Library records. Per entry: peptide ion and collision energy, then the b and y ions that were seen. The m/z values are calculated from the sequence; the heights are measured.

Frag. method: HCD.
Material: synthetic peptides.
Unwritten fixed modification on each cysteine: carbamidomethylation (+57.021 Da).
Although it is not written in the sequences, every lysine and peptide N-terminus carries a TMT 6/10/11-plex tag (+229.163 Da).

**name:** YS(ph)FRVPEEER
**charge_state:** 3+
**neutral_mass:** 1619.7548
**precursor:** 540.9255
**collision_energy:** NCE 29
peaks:
175.119 , 23 y1
304.162 , 53 y2
330.153 , 12 y5++
393.234 , 3 b1
432.204 , 34 b4++
433.204 , 6 y3
457.738 , 6 y7++
481.739 , 14 b5++
531.272 , 100 y8++
560.232 , 6 b2
562.247 , 4 y4
594.786 , 4 b7++
659.299 , 69 y5
723.829 , 7 b9++
758.368 , 22 y6
END

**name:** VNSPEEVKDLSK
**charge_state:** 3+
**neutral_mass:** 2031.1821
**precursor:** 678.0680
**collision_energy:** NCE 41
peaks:
329.239 , 76 b1
376.276 , 52 y1
443.282 , 66 b2
463.308 , 51 y2
524.842 , 20 y5++
530.314 , 56 b3
574.376 , 27 y6++
576.392 , 100 y3
638.897 , 18 y7++
671.393 , 11 b8++
691.419 , 45 y4
703.419 , 4 y8++
728.906 , 62 b9++
751.945 , 59 y9++
756.409 , 29 b5
785.448 , 12 b10++
795.461 , 18 y10++
828.964 , 5 b11++
852.483 , 27 y11++
885.452 , 44 b6
984.520 , 21 b7
1048.677 , 15 y5
1147.745 , 7 y6
1456.805 , 4 b9
1502.883 , 7 y9
END

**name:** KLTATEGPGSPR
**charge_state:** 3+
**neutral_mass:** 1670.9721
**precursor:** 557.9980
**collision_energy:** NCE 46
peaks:
175.119 , 41 y1
257.143 , 5 y5++
272.172 , 41 y2
294.218 , 48 b1++
350.760 , 32 b2++
359.204 , 8 y3
401.284 , 55 b3++
416.225 , 16 y4
436.802 , 36 b4++
487.326 , 38 b5++
513.278 , 24 y5
551.847 , 36 b6++
570.299 , 100 y6
580.358 , 66 b7++
587.428 , 20 b1
628.884 , 3 b8++
657.395 , 9 b9++
699.342 , 16 y7
700.512 , 7 b2
749.438 , 5 b11++
800.390 , 17 y8
801.560 , 8 b3
871.427 , 21 y9
872.597 , 7 b4
972.474 , 20 y10
973.645 , 4 b5
1085.559 , 19 y11
1102.687 , 4 b6
1159.709 , 8 b7
END

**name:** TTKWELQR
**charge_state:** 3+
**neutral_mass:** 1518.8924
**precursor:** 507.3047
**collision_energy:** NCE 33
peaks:
175.119 , 42 y1
303.178 , 2 y2
331.218 , 5 b1
395.265 , 16 b3++
416.262 , 20 y3
432.266 , 2 b2
488.305 , 22 b4++
544.824 , 4 y6++
545.304 , 5 y4
552.826 , 100 b5++
609.368 , 50 b6++
673.398 , 48 b7++
731.383 , 4 y5
END